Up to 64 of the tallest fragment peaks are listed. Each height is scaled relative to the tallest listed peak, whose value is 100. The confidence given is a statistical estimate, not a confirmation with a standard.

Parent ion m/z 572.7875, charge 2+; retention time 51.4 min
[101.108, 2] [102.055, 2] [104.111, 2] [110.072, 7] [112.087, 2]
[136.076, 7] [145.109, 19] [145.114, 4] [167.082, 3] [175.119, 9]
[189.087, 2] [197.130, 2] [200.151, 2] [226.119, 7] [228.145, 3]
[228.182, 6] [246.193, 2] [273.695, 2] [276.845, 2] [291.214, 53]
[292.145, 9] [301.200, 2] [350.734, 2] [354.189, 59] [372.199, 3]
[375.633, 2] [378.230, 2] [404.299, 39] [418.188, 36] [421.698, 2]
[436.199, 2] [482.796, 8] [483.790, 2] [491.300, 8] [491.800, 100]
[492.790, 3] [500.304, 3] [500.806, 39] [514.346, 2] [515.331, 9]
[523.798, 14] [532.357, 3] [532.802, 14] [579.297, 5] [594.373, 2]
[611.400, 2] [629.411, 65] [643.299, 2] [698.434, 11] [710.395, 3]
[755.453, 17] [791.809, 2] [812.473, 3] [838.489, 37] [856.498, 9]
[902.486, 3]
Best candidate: (+144.10)-M(+15.99)GS(+79.97)PQLK(+144.10)
ID confidence: firm, 99%
Alternative assignments: none in contention
Elemental formula: C40[13C]6H82N11[15N]2O16PS
Calculated monoisotopic mass: 1143.5603 Da
Precursor mass error: +0.1 ppm
Share of listed intensity explained: 43%
Bond coverage: 5 of 6
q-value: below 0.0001
Organism: Mus musculus
Peak assignments: y4 629.411 | y1 291.214 | y2 404.299 | b3-H3PO4 418.188 | cleaved tag 145.109 | y6-H3PO4 755.453 | prec-H3PO4(2+) 523.798 | y5-H3PO4 698.434 | b1 292.145 | y3-NH3 515.331 | y3 532.357 | y4-H2O 611.400 | b5-H3PO4 643.299 | y3-H2O 514.346 | y6-H3PO4(2+) 378.230

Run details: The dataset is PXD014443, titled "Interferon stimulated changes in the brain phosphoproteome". The sample was prepared from Mus musculus. The sample: material: primary astrocytes; extract: singly phosphorylated peptides; fraction: 2. Enzyme: trypsin. Run on Q Exactive.